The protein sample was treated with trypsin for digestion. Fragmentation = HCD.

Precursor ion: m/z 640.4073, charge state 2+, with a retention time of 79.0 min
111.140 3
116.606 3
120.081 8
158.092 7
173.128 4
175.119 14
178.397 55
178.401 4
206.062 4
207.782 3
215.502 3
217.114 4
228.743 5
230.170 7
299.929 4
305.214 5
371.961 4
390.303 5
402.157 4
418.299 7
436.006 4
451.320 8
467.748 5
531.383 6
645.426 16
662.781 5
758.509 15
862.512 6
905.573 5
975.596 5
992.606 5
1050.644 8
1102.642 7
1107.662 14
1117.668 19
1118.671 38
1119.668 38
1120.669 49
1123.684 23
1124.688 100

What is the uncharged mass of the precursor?
The value is 1278.800 Da, the product of (m/z − 1.00728) and 2.

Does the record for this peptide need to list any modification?
Yes, report a TMTpro tag on the N-terminus.

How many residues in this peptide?
8 residues in total.

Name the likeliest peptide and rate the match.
{"[TMTpro]-LLNLFSIR": "99%"}

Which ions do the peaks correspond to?
120.081 -> Imm-F, 158.092 -> y_1-NH3+, 175.119 -> y_1+, 305.214 -> intact tag, 390.303 -> a_1+, 418.299 -> b_1+, 531.383 -> b_2+, 645.426 -> b_3+, 758.509 -> b_4+, 862.512 -> y_7+, 905.573 -> b_5+, 992.606 -> b_6+